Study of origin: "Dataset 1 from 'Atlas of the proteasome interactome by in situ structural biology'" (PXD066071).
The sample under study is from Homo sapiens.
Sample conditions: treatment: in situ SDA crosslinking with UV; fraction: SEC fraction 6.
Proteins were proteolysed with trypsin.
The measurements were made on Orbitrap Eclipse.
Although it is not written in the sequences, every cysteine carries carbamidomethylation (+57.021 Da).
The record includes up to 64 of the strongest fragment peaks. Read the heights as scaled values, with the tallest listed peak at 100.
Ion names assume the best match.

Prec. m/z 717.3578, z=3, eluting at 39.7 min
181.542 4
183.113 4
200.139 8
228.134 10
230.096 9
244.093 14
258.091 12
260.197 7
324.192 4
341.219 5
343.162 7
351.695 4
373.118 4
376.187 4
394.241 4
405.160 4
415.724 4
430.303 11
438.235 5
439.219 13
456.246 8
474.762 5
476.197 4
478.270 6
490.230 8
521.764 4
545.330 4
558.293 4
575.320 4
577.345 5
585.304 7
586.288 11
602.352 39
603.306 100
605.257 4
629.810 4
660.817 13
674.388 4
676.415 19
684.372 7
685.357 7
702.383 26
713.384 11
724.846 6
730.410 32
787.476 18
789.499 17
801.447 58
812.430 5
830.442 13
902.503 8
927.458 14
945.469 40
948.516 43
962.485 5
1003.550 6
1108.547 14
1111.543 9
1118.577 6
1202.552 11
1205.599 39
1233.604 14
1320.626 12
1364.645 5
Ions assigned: 260.197 = y2 +IK, 430.303 = y4 +GL, 545.330 = y5 +D, 602.352 = y6 +G, 730.410 = y7 +Q, 801.447 = y8 +A, 948.516 = y9 +F, 474.762 = y9++, 1108.547 = y10 +C, 1205.599 = y11 +P, 1320.626 = y12 +D, 660.817 = y12++, 724.846 = y13++ +Q, 228.134 = b2 +QV, 341.219 = b3 +L, 456.246 = b4 +D, 702.383 = b6 +FV, 830.442 = b7 +Q, 945.469 = b8 +D, 1202.552 = b10 +PC, 713.384 = y7-NH3, 324.192 = b3-NH3, 438.235 = b4-H2O, 439.219 = b4-NH3, 585.304 = b5-H2O, 586.288 = b5-NH3, 684.372 = b6-H2O, 685.357 = b6-NH3, 812.430 = b7-H2O, 927.458 = b8-H2O, 200.139 = a2, 674.388 = a6, 230.096 = internal-PC-CO, 244.093 = internal-QD, 258.091 = internal-PC, 343.162 = internal-VQD, 373.118 = internal-DPC, 376.187 = internal-LDF, 405.160 = internal-PCF, 476.197 = internal-PCFA, 490.230 = internal-DFVQ
Best hit: QVLDFVQDPCFAQGDGLIK
Assignment confidence: 99%
Elemental formula: C96H148N24O30S
Calculated monoisotopic mass: 2149.0514 Da
Error: +0.1 ppm
Share of listed intensity explained: 69%
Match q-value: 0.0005
From protein: 26S proteasome non-ATPase regulatory subunit 13 (PSMD13, Q9UNM6)
Position in protein: 40-58
Species: Homo sapiens
Residues the ladder does not order: Q1-V2, F5-V6, G16-L17, I18-K19